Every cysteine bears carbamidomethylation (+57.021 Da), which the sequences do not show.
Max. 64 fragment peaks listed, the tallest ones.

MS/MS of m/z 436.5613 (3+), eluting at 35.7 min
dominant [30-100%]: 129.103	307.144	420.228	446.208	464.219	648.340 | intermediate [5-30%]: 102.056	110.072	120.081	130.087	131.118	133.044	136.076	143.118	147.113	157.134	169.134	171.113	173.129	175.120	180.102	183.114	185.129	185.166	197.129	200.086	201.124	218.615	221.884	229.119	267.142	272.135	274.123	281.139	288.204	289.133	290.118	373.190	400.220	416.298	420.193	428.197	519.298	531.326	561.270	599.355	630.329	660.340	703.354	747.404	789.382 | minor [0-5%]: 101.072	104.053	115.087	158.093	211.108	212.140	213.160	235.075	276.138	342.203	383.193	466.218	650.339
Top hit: KM[Oxidation]STPVEVLCK 99%
PTMs: oxidation on M2 | Precursor error: -0.3 ppm | Intensity explained: 70% | Bonds covered: 8 of 10 | Precursor neutral mass: 1306.662 Da | Residues the ladder does not order: K1-M2, S3-T4
Marked peaks: 464.219 b(4), 307.144 y(2), 420.228 y(3), 648.340 y(5), 129.103 y(1)-H2O, 446.208 b(4)-H2O, 519.298 y(4), 147.113 y(1), 630.329 y(5)-H2O, 102.056 imm. E, 229.119 internal VE, 133.044 imm. C(cam), 169.134 internal PV-CO, 130.087 y(1)-NH3, 201.124 internal VE-CO, 660.340 b(6), 274.123 internal LC, 197.129 internal PV, 400.220 b(4)-CH4SO, 289.133 y(2)-H2O, 272.135 b(5)-H2O++, 281.139 b(5)++, 185.166 internal VL-CO, 290.118 y(2)-NH3, 789.382 b(7), 561.270 b(5), 747.404 y(6), 373.190 internal VLC, 276.138 b(2), 342.203 internal EVL, 213.160 internal VL, 212.140 b(2)-CH4SO, 235.075 internal M[Oxidation]S, 104.053 imm. M, 211.108 internal VE-H2O

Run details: Taxon: Homo sapiens. Peptides were produced with trypsin as the protease. How were the ions fragmented? By HCD.